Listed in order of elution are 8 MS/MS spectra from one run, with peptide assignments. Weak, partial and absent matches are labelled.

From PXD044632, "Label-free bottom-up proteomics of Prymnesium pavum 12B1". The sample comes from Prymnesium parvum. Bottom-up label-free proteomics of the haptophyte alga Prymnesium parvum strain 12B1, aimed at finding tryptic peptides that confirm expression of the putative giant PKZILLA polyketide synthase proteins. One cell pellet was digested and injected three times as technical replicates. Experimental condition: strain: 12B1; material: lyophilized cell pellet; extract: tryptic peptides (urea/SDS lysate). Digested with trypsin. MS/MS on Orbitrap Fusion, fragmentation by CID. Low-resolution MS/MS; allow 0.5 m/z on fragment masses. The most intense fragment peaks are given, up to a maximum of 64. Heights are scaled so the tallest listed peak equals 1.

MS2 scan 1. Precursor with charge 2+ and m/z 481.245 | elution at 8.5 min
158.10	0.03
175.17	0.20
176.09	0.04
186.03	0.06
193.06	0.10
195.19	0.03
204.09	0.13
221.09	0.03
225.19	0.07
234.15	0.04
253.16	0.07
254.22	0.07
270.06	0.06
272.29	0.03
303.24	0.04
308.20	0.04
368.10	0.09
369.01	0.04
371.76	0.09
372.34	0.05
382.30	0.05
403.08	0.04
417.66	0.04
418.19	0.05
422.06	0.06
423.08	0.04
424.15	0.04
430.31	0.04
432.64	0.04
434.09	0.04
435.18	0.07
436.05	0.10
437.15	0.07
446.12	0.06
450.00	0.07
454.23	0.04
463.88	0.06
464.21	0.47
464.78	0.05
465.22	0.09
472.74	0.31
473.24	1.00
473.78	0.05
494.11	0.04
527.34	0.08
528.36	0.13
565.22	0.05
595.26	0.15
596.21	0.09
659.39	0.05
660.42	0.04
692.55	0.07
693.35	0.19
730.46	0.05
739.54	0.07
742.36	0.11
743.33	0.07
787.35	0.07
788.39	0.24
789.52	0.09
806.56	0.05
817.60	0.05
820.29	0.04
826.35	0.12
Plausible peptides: no confident match

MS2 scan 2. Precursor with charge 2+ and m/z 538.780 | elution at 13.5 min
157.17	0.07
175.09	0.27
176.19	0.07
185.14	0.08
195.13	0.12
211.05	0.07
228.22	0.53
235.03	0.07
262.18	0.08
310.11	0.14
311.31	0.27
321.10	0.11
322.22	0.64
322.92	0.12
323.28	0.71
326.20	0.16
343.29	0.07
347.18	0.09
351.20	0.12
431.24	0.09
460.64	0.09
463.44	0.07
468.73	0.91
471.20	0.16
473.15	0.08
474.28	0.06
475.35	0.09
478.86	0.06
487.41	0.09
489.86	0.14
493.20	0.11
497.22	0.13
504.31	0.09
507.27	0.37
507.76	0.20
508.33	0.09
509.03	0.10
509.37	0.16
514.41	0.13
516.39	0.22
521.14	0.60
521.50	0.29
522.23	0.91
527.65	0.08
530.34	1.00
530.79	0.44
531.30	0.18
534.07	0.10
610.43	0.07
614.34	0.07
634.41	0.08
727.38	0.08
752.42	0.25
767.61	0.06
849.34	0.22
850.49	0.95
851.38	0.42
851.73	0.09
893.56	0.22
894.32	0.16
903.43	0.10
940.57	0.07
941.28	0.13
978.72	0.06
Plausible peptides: unassigned

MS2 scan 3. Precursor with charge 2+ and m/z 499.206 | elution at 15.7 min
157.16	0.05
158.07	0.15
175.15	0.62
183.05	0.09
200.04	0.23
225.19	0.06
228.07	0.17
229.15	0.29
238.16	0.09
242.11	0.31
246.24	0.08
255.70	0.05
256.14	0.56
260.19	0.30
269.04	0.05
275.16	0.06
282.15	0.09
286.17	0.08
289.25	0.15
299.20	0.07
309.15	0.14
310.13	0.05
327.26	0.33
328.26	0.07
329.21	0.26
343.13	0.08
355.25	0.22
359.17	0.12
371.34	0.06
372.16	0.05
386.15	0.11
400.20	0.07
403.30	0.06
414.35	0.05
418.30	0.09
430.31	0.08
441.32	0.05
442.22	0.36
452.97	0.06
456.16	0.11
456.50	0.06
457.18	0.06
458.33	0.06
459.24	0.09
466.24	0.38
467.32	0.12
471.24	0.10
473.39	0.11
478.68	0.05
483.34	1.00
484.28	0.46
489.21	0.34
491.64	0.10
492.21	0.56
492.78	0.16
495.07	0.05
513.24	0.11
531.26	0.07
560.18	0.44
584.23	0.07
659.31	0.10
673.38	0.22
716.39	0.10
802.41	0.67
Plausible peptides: not identified

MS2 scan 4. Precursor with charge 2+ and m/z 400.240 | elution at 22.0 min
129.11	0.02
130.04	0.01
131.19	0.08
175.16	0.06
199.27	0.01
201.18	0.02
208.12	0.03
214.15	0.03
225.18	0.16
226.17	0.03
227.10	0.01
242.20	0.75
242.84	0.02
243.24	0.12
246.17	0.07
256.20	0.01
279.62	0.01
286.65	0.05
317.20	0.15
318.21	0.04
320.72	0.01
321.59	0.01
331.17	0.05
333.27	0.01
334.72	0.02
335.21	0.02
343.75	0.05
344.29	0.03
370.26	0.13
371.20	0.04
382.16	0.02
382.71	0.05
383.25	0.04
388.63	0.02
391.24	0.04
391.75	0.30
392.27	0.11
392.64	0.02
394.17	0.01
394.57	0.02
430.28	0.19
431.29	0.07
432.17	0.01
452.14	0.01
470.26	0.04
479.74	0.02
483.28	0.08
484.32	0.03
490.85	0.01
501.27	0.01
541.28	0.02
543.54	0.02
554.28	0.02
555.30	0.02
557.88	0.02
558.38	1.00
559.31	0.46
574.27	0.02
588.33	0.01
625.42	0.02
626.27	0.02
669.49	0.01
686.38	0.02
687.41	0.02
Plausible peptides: no reliable match

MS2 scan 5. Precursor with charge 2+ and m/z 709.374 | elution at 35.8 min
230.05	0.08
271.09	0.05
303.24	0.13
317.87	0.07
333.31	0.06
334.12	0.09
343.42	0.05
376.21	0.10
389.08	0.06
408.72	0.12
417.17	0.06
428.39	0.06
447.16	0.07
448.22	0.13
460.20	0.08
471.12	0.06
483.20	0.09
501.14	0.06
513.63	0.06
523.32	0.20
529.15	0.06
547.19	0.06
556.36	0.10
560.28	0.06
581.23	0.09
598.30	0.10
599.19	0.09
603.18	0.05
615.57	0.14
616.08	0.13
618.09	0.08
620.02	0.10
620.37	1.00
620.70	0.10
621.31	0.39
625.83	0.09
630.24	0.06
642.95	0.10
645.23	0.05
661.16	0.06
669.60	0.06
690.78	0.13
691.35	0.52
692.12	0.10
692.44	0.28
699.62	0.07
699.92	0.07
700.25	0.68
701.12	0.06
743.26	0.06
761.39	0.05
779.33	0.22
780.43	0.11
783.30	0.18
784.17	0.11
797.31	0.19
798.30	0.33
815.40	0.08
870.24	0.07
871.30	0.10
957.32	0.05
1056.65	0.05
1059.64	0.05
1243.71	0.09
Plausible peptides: unidentified

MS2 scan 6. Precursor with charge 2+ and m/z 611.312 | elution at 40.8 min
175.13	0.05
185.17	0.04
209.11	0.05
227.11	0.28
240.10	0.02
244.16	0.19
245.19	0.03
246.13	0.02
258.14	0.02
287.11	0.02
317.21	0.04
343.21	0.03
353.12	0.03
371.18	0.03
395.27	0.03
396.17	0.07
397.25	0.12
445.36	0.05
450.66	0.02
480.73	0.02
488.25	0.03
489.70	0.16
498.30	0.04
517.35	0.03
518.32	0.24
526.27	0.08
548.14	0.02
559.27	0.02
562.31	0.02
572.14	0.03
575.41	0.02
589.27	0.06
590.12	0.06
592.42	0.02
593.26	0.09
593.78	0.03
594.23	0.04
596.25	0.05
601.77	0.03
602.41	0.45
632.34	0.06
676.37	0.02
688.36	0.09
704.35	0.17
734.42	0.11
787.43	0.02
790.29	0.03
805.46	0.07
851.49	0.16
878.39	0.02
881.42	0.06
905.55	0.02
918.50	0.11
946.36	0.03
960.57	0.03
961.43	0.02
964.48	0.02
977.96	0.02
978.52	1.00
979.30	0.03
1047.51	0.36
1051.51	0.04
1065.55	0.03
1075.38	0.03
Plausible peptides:
1. VASLYNEQAAR [fairly confident, 95%]
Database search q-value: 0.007
Protein match: PX domain-containing protein (AB1Y20_012759, A0AB34IJD0)
Protein's organism: Prymnesium parvum
Peak labels:
  175.13 y1
  258.14 b3
  317.21 y3
  343.21 a4
  371.18 b4
  445.36 y4
  526.27 y9 2+
  602.41 parent-H2O 2+
  688.36 y6
  851.49 y7
  905.55 b8
  964.48 y8
  1047.51 b10
  1051.51 y9

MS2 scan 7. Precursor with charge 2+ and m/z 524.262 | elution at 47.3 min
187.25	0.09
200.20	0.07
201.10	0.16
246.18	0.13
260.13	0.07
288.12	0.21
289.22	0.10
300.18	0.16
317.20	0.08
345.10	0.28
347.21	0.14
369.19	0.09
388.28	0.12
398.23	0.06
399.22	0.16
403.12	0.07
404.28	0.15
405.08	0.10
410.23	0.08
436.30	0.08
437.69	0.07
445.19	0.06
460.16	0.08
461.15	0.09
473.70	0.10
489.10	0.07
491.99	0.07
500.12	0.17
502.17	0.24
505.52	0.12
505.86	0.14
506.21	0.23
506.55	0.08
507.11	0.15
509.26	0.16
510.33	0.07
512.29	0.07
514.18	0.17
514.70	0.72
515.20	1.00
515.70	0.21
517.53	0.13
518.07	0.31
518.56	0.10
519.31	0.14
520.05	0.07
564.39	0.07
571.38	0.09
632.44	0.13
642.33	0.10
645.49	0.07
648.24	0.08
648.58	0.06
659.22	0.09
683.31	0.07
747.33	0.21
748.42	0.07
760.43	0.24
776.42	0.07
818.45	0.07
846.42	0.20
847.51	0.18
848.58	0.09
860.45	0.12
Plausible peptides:
1. SALMGQGIDR [tentative, 55%]
2. AEVVEMVNR via the M+1 peak [doubtful, 20%]
3. something unlisted [doubtful, 25%]
Different peptides fit this precursor.
Peak labels (best match):
  445.19 y8 2+
  515.20 parent-H2O 2+
  571.38 y5-NH3 or b6-NH3
  776.42 y7

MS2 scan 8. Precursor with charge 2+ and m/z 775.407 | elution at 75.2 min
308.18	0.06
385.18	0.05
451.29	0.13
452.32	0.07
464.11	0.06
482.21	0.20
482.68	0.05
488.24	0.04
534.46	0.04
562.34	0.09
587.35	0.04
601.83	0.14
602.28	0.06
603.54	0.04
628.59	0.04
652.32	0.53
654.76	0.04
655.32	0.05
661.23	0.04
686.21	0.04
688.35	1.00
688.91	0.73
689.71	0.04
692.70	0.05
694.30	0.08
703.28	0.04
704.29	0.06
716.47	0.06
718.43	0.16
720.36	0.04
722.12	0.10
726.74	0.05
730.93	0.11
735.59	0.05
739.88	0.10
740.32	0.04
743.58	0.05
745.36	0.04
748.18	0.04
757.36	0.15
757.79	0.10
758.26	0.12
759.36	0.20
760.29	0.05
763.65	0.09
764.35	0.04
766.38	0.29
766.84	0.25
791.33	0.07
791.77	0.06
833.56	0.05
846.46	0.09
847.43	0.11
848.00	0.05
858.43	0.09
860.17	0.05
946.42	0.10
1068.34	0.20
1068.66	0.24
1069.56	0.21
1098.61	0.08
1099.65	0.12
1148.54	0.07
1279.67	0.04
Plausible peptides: unassigned